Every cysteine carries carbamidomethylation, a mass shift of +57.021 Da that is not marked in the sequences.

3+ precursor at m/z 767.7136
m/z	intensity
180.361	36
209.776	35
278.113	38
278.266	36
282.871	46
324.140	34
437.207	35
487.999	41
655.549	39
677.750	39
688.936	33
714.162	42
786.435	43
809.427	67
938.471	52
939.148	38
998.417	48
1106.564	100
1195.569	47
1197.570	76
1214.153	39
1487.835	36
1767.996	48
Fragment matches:
m/z 1106.564: y9
m/z 809.427: b9
m/z 938.471: b10
m/z 1195.569: b13
Proposed sequence: AGGPGLERAEAGEPAEFSIWTR
Probability: 0.60
Measured neutral mass: 2300.119 Da

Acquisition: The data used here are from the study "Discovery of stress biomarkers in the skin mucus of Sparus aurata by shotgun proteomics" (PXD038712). The sample analysed here came from Sparus aurata. Sample details: material: skin mucus; treatment: hypoxia. Protease used: trypsin. The peptides were measured on Q Exactive.